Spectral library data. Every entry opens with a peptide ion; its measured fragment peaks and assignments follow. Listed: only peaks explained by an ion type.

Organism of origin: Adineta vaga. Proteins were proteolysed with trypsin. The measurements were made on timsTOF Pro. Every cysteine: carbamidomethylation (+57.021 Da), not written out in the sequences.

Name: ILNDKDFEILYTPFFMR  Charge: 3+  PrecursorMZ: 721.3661
227.176 <22> [b2]  249.159 <45> [int. LY-CO]  277.154 <28> [int. LY]  341.218 <21> [b3]  349.179 <111> [y5++]  390.241 <16> [int. ILY]  391.201 <33> [int. KDF]  392.147 <20> [int. DFE]
399.703 <60> [y6++]  453.229 <69> [y3]  456.244 <19> [b4]  472.723 <16> [y7-NH3++]  473.201 <20> [int. NDKD]  488.246 <94> [b8++]  528.774 <67> [y8-H2O++]  529.274 <74> [y8-H2O++ iso1]
536.275 <17> [b9-NH3++]  544.784 <150> [b9++]  584.334 <24> [b5]  600.294 <81> [y4]  680.321 <45> [y5-NH3]  697.348 <1000> [y5]  715.367 <93> [p-H2O+++]  733.374 <93> [b12++]
780.380 <15> [y6-H2O]  798.396 <465> [y6]  943.444 <66> [y7-H2O]  957.461 <26> [b8-H2O]  959.471 <28> [y15-H2O++]  961.457 <672> [y7]  968.467 <58> [y15++]  975.476 <439> [b8]
1025.011 <34> [y16++]  1056.526 <33> [y8-H2O]  1070.555 <31> [b9-H2O]  1074.546 <112> [y8]  1088.564 <304> [b9]  1201.646 <142> [b10]  1465.764 <21> [b12]
Assignment confidence: high

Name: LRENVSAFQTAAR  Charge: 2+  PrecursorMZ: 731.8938
229.132 <148> [y2-NH3]  253.166 <225> [b2-NH3]  270.193 <126> [b2]  338.184 <103> [y6-H2O++]  399.242 <97> [b3]  418.245 <232> [y4]  532.774 <110> [y10++]  564.795 <259> [b10-H2O++]
584.352 <247> [a5]  595.322 <140> [b5-NH3]  600.317 <109> [b11-H2O++]  612.350 <379> [b5]  666.836 <187> [y12-NH3++]  675.353 <339> [y12++]  693.380 <98> [y6]  699.379 <157> [b6]
722.885 <726> [p-H2O++]  723.384 <1000> [p-NH3++]  742.426 <108> [a7]  764.405 <533> [y7]  770.412 <562> [b7]  851.439 <479> [y8]  889.493 <268> [a8]  917.478 <435> [b8]
950.508 <468> [y9]  1045.535 <145> [b9]  1064.550 <341> [y10]  1146.594 <100> [b10]  1193.586 <488> [y11]  1217.633 <157> [b11]
Assignment confidence: very high

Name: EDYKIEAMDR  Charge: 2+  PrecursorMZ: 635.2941
245.077 <76> [b2]  273.121 <15> [y2-NH3]  290.148 <24> [y2]  292.166 <117> [int. YK]  390.128 <21> [b3-H2O]  404.158 <23> [y3-NH3]  405.252 <36> [int. YKI]  408.142 <85> [b3]
421.188 <93> [y3]  431.728 <93> [y7++]  447.156 <21> [int. EAMD]  475.194 <16> [y4-NH3]  492.224 <222> [y4]  513.263 <360> [y8++]  518.227 <75> [b4-H2O]  536.236 <70> [b4]
570.774 <87> [y9++]  603.257 <70> [y5-H2O]  621.267 <851> [y5]  626.293 <577> [p-H2O++]  631.308 <99> [b5-H2O]  649.319 <144> [b5]  717.330 <27> [y6-NH3]  734.350 <1000> [y6]
760.349 <51> [b6-H2O]  778.360 <40> [b6]  779.366 <40> [b6 iso1]  845.422 <18> [y7-NH3]  862.445 <299> [y7]
Assignment confidence: very high

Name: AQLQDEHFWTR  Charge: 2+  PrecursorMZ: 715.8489
276.167 <76> [y2]  313.188 <102> [b3]  462.247 <452> [y3]  495.727 <96> [y7++]  550.754 <178> [y8-H2O++]  559.756 <187> [y8++]  609.316 <760> [y4]  616.300 <983> [y9++]
671.327 <175> [y10-H2O++]  671.824 <281> [y10-H2O++ iso1]  680.326 <167> [y10++]  685.322 <179> [b6]  746.379 <793> [y5]  794.383 <105> [a7]  822.382 <137> [b7]  875.418 <486> [y6]
969.442 <72> [b8]  990.439 <1000> [y7]  1101.481 <94> [y8-NH3]  1118.502 <577> [y8]  1231.590 <600> [y9]
Assignment confidence: very high

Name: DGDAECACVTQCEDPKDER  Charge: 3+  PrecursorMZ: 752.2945
270.073 <116> [b3-H2O]  288.083 <594> [b3]  290.080 <67> [int. EC]  304.163 <231> [y2]  316.114 <81> [int. DAE]  322.671 <59> [y5++]  359.121 <441> [b4]  361.120 <83> [int. AEC]
419.192 <137> [y3]  432.156 <68> [int. AECA]  488.163 <338> [b5]  524.720 <58> [y8++]  588.752 <180> [y9++]  644.337 <1000> [y5]  648.196 <322> [b6]  656.607 <82> [y16+++]
688.812 <263> [y11++]  689.311 <404> [y11++ iso1]  719.232 <70> [b7]  759.361 <169> [y6]  760.320 <50> [y12-NH3++]  760.824 <55> [y12-NH3++ iso1]  768.826 <630> [y12++]  804.345 <582> [y13++]
804.847 <836> [y13++ iso1]  875.347 <67> [y14-H2O++]  879.264 <71> [b8]  884.362 <535> [y14++]  884.863 <802> [y14++ iso1]  939.880 <110> [y15-H2O++]  940.374 <202> [y15-NH3++]  948.890 <235> [y15++]
984.392 <120> [y16++]  1048.445 <110> [y8]
Assignment confidence: very high